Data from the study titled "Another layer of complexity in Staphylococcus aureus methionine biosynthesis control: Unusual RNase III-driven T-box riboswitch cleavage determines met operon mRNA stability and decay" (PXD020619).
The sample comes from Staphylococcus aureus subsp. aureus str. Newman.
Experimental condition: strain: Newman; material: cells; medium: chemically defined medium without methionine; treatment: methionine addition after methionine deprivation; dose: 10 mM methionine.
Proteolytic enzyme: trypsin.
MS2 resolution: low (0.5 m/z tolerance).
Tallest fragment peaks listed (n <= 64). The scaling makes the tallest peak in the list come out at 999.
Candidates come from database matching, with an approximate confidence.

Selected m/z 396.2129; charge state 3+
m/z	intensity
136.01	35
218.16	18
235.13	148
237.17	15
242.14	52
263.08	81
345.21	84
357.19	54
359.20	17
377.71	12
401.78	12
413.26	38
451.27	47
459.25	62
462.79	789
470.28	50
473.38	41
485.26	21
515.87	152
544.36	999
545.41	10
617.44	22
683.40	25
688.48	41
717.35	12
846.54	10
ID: VYVHAFLDGR(+10.01)
Confidence: 99%
PTMs: a heavy SILAC label on R10 | Monoisotopic mass: 1185.6170 Da | Bond coverage: 8 of 9 | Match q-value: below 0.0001 | Protein match: 2,3-bisphosphoglycerate-independent phosphoglycerate mutase (gpmI, P64269) | Taxon: Staphylococcus aureus | Observed mass: 1185.617 Da
Labelled peaks: 242.14 y2 | 357.19 y3 | 470.28 y4 | 617.44 y5 | 688.48 y6 | 413.26 y7++ | 462.79 y8++ | 544.36 y9++ | 263.08 b2 | 717.35 b6 | 473.38 b8++ | 235.13 a2 | 136.01 imm. Y